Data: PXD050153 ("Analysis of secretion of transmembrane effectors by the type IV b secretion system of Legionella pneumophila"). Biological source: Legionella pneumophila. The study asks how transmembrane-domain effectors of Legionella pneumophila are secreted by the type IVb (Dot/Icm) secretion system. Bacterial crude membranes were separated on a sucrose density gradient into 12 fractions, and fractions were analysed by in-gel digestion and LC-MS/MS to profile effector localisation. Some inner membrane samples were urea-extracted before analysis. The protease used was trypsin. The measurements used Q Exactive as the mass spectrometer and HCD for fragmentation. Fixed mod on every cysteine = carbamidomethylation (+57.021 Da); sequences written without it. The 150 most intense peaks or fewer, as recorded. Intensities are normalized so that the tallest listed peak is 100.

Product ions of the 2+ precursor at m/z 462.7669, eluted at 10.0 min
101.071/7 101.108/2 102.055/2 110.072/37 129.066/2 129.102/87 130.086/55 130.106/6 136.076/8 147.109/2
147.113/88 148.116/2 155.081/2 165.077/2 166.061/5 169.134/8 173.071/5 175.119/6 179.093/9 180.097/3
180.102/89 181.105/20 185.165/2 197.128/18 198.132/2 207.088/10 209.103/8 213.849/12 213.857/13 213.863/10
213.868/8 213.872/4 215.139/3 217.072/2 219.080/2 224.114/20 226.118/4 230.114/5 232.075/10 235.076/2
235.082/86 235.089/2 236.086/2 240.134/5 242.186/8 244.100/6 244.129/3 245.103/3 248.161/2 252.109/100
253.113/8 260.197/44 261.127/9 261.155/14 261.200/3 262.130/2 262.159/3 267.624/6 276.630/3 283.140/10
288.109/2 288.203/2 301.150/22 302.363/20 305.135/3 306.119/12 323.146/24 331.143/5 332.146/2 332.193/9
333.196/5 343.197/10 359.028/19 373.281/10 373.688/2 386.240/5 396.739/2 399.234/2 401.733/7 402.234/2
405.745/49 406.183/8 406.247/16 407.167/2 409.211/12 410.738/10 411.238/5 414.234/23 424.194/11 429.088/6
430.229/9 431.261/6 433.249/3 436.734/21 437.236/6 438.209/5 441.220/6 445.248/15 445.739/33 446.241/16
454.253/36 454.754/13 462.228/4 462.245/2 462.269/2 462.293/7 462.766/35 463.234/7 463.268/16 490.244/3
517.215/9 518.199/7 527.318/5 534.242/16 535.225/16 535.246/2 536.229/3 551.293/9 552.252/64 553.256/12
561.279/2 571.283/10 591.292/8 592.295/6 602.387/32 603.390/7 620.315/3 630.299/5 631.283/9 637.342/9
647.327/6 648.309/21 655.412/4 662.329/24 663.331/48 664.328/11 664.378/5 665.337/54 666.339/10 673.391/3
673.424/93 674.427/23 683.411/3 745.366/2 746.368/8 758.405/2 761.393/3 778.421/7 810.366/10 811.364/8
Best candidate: NHATQILK (confidence 0.99)
Modified residues: none
Monoisotopic mass: 923.5189 Da
Precursor error: +0.4 ppm
Intensity explained: 62%
Taxon: Legionella pneumophila
Observed mass: 923.519 Da
Residues the ladder does not order: none
Assigned peaks: 101.071 [immonium Q]; 101.108 [immonium K]; 110.072 [immonium H]; 129.102 [y1-H2O]; 130.086 [y1-NH3]; 130.106 [y1-H2O isotope]; 147.113 [y1]; 148.116 [y1 isotope]; 209.103 [int. HA]; 224.114 [a2]; 230.114 [int. TQ]; 235.082 [b2-NH3]; 236.086 [b2-NH3 isotope]; 242.186 [y2-H2O]; 252.109 [b2]; 253.113 [b2 isotope]; 260.197 [y2]; 261.200 [y2 isotope]; 267.624 [b5-H2O++]; 276.630 [b5++]; 283.140 [int. ATQ-H2O]; 301.150 [int. ATQ]; 305.135 [b3-H2O]; 306.119 [b3-NH3]; 323.146 [b3]; 343.197 [int. TQI]; 373.281 [y3]; 396.739 [y7-H2O++]; 405.745 [y7++]; 406.183 [b4-H2O]; 406.247 [y7++ isotope]; 407.167 [b4-NH3]; 414.234 [int. ATQI]; 424.194 [b4]; 438.209 [int. HATQ]; 454.253 [prec-NH3++]; 454.754 [prec-NH3++ isotope]; 462.766 [prec++]; 463.268 [prec++ isotope]; 534.242 [b5-H2O]; 535.225 [b5-NH3]; 535.246 [b5-H2O isotope]; 536.229 [b5-NH3 isotope]; 552.252 [b5]; 553.256 [b5 isotope]; 602.387 [y5]; 603.390 [y5 isotope]; 637.342 [a6]; 647.327 [b6-H2O]; 648.309 [b6-NH3]; 655.412 [y6-H2O]; 665.337 [b6]; 666.339 [b6 isotope]; 673.424 [y6]; 674.427 [y6 isotope]; 761.393 [b7-NH3]; 778.421 [b7]